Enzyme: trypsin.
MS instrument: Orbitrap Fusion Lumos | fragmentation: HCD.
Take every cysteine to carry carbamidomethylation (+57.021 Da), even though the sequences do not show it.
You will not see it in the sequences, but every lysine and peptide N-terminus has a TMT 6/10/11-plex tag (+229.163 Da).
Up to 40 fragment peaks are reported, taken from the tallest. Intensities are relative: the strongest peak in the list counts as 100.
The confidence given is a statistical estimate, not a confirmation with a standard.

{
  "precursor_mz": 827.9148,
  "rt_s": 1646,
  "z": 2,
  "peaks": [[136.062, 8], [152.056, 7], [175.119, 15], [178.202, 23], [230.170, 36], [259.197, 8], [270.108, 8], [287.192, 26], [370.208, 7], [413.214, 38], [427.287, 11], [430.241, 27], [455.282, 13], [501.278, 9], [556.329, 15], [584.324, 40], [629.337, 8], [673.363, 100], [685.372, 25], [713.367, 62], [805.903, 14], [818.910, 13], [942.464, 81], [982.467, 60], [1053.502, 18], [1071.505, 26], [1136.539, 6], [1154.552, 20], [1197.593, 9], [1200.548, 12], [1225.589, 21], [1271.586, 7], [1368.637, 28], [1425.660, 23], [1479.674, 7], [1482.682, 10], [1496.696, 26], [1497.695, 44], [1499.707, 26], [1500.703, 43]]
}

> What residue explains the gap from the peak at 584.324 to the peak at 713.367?
The observed gap, 129.043, agrees with the residue mass of glutamate (E), 129.043.

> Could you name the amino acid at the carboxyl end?
R = arginine.

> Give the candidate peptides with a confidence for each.
GPAEEPGDATAPGTR
Probability correct: 0.99

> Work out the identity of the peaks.
y1+: 175.12
tag ion: 230.17
a1+: 259.20
int(PGD): 270.11
b1+: 287.19
y4-NH3+: 413.21
a3+: 427.29
y4+: 430.24
b3+: 455.28
y5+: 501.28
a4+: 556.33
b4+: 584.32
y7+: 673.36
a5+: 685.37
b5+: 713.37
parent-H2O++: 818.91
y10+: 942.46
b8+: 982.47
b9+: 1053.50
y11+: 1071.51
b10-H2O+: 1136.54
b10+: 1154.55
a11+: 1197.59
y12+: 1200.55
b11+: 1225.59
y13+: 1271.59
y14+: 1368.64

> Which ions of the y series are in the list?
y1, y4, y5, y7, y10, y11, y12, y13 and y14.

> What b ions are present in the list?
b1, b3, b4, b5, b8, b9, b10 and b11.

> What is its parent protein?
Succinate dehydrogenase assembly factor 1, mitochondrial (Sdhaf1, Q3U276), residues 80 to 94.